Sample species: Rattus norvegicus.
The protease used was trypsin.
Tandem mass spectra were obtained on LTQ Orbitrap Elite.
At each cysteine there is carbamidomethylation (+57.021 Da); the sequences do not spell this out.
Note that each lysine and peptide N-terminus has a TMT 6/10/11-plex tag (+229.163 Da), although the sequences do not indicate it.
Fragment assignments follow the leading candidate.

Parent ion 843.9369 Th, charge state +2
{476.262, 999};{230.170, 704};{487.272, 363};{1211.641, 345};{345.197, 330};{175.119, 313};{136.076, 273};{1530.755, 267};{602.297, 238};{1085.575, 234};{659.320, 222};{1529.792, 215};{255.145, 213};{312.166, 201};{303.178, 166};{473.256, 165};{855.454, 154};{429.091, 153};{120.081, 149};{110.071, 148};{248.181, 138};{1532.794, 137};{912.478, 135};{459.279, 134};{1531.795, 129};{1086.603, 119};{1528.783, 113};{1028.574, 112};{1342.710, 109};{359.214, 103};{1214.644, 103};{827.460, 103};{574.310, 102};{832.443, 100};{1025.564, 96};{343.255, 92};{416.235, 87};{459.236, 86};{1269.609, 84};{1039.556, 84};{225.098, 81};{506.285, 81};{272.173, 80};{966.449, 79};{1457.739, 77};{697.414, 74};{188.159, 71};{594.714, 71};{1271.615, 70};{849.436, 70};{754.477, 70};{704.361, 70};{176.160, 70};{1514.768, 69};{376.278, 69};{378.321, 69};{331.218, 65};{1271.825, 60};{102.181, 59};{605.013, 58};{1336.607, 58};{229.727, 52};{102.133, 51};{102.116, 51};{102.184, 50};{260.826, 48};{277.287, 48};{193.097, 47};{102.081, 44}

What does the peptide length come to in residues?
A total of 14 residues.

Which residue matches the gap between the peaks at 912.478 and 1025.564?
Between the peaks lies a gap of 113.086, matching leucine or isoleucine (L/I), for which the residue mass is 113.084.

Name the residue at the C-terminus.
Arginine (R)

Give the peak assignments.
175.119 is y1, 272.173 is y2, 476.262 is y4, 832.443 is y8, 1085.575 is y11, 345.197 is b1, 473.256 is b2, 602.297 is b3, 659.320 is b4, 855.454 is b6, 912.478 is b7, 1025.564 is b8, 255.145 is y2-NH3, 312.166 is y3-NH3, 459.236 is y4-NH3, 574.310 is a3, 120.081 is imm. F, 230.170 is intact tag

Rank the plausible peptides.
DQEGPVGLADFGPR (confidence 0.99)

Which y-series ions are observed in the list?
y1, y2, y4, y8 and y11.

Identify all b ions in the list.
b1, b2, b3, b4, b6, b7 and b8.

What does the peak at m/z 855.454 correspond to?
The ion b6 accounts for m/z 855.454: the first 6 residues (DQEGPV), charge 1+.